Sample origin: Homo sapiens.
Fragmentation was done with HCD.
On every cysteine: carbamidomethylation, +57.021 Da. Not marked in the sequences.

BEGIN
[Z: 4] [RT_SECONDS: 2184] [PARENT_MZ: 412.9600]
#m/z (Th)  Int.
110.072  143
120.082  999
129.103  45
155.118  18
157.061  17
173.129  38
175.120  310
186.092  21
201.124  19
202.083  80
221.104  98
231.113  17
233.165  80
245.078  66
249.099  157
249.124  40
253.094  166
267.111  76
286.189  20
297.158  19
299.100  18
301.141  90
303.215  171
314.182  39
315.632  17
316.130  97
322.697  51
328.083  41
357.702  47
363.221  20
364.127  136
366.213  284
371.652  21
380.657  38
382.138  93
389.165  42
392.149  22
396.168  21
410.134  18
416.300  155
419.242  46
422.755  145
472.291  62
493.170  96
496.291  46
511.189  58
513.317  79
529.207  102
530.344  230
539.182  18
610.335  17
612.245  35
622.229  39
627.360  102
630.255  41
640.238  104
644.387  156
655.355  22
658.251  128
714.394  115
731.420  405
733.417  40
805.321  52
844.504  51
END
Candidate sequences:
  FEHDEFLSNNLKR (confidence 0.99)
Chemical formula: C73H109N21O23
Intensity explained: 81%
Protein match: Transmembrane protein 200A (TMEM200A, Q86VY9)
Measured neutral mass: 1647.811 Da
Stretches of unproven order: F1-D4
Interpreted peaks: imm F at 120.08, y6 at 731.42, y1 at 175.12, y6(2+) at 366.21, y4 at 530.34, y2 at 303.22, int HD at 253.09, int EH-H2O at 249.10, y5 at 644.39, y3 at 416.30, y7(2+) at 422.76, imm H at 110.07, int EHD-H2O at 364.13, b5 at 658.25, y6-NH3 at 714.39, b5-H2O at 640.24, y5-NH3 at 627.36, b4 at 529.21, int EHD at 382.14, int SN at 202.08, y4-NH3 at 513.32, int EH at 267.11, int DE at 245.08, b6 at 805.32, y5(2+) at 322.70, y7 at 844.50, y6-NH3(2+) at 357.70, y8(2+) at 496.29, a5 at 630.26, a2 at 249.12, y5-NH3(2+) at 314.18, int LS-CO at 173.13, int DEF at 392.15, b3-H2O at 396.17, y2-NH3 at 286.19, int LS at 201.12